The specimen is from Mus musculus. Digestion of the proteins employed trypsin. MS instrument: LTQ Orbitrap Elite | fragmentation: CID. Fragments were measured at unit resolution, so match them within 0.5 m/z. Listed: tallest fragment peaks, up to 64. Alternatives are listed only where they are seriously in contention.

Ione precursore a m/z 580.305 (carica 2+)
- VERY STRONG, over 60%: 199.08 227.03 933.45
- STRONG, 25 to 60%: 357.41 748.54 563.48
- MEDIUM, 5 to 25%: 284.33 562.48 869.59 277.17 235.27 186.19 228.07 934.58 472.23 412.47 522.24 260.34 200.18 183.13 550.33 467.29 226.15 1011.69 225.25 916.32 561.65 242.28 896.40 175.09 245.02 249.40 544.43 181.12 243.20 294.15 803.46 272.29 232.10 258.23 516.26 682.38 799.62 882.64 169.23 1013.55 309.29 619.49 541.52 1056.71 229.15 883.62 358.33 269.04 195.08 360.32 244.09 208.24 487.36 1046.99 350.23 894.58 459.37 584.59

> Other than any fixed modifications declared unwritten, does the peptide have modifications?
Yes, report oxidation on M6.

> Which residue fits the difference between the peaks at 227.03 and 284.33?
They sit 57.30 apart, and that matches glycine (G) (residue mass 57.02).

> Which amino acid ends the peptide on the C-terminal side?
Lysine (K)

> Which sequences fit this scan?
LLGQEM(ox)DPLK [99%]

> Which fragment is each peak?
260.34  y2 +LK
357.41  y3 +P
472.23  y4 +D
619.49  y5 +M(ox)
748.54  y6 +E
933.45  y8 +GQ
467.29  y8^2
227.03  b2 +LL
284.33  b3 +G
412.47  b4 +Q
541.52  b5 +E
803.46  b7 +M(ox)D
1013.55  b9 +PL
242.28  y2-18
882.64  b8-18
199.08  a2
358.33  y3 iso1
934.58  y8 iso1

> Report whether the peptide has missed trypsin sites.
No missed sites.

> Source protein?
Kynurenine--oxoglutarate transaminase 1 (Kyat1, Q8BTY1), residues 83 to 92.